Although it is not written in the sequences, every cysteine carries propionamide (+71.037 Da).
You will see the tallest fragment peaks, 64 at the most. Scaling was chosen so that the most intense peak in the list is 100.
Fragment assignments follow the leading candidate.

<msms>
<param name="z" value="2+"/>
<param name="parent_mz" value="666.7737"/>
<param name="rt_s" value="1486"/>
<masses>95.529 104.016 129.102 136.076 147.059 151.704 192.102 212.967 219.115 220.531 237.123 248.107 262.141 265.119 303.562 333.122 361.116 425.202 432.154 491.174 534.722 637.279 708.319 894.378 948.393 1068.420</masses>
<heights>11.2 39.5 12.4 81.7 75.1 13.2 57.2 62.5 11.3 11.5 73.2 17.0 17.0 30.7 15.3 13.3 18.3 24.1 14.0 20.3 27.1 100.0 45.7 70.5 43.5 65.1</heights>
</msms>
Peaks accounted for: 129.102 is y1-H2O; 136.076 is immonium Y; 237.123 is a2; 262.141 is y2; 265.119 is b2; 333.122 is internal TCG; 361.116 is internal CGE; 425.202 is y3; 432.154 is internal CGEA; 491.174 is internal PDYD; 534.722 is y9²⁺; 637.279 is y5; 708.319 is y6; 894.378 is y8; 1068.420 is y9
Call: YTCGEAPDYDK
Assignment confidence: 0.99
Chemical formula: C57H81N13O22S
Explained intensity: 63%
Cleavages seen: 6 of 10
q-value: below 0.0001
Species: Bos taurus
Observed mass: 1331.533 Da

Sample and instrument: Taxon: Bos taurus. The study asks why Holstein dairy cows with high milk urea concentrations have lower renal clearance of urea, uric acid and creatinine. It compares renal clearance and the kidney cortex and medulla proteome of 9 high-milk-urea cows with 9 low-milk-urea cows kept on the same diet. Proteins were digested with trypsin. Analysis was carried out on Q Exactive HF.